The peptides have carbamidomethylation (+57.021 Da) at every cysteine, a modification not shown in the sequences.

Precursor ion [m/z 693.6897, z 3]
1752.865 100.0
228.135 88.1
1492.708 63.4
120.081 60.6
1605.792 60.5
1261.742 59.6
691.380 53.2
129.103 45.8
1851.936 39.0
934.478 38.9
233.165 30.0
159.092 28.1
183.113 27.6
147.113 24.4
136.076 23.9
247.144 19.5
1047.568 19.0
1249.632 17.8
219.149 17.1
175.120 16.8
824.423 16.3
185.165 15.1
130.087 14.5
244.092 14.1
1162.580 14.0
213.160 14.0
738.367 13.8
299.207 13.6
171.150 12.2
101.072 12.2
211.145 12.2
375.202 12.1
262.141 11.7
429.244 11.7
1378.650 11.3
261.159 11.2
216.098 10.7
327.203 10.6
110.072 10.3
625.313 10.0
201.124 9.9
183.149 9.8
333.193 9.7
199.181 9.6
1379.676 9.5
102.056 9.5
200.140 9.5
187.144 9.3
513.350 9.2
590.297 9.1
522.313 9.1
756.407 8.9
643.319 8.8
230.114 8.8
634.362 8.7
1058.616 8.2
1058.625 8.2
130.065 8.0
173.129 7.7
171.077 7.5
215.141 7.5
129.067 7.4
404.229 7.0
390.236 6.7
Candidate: AGVVFINESDLGWGPFKDK [0.99]
Mods: none
Formula: C97H143N23O28
Calculated monoisotopic mass: 2078.0473 Da
Error: -0.0 ppm
Bond coverage: 14 of 18
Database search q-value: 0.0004
Protein's organism: Trypanosoma brucei
Precursor neutral mass: 2078.047 Da
Fragment assignments: 101.072 is a2 | 102.056 is immonium E | 120.081 is immonium F | 129.067 is b2 | 129.103 is y1-H2O | 130.087 is y1-NH3 | 147.113 is y1 | 159.092 is immonium W | 200.140 is a3 | 216.098 is internal NE-CO | 219.149 is internal VF-CO | 228.135 is b3 | 233.165 is internal FI-CO | 244.092 is internal NE | 247.144 is internal VF | 261.159 is internal FI | 262.141 is y2 | 299.207 is a4 | 327.203 is b4 | 375.202 is internal FIN | 390.236 is y3 | 625.313 is y11++ | 634.362 is y5 | 691.380 is y6 | 934.478 is y8 | 1047.568 is y9 | 1162.580 is y10 | 1249.632 is y11 | 1492.708 is y13 | 1605.792 is y14 | 1752.865 is y15 | 1851.936 is y16

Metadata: The sample material stems from Trypanosoma brucei. Sample details: material: cells; time: bloodstream form. Protease used: trypsin. MS/MS acquired on Q Exactive. These are deconvoluted peaks, so an ion of higher charge, the precursor included, can appear at its 1+ m/z.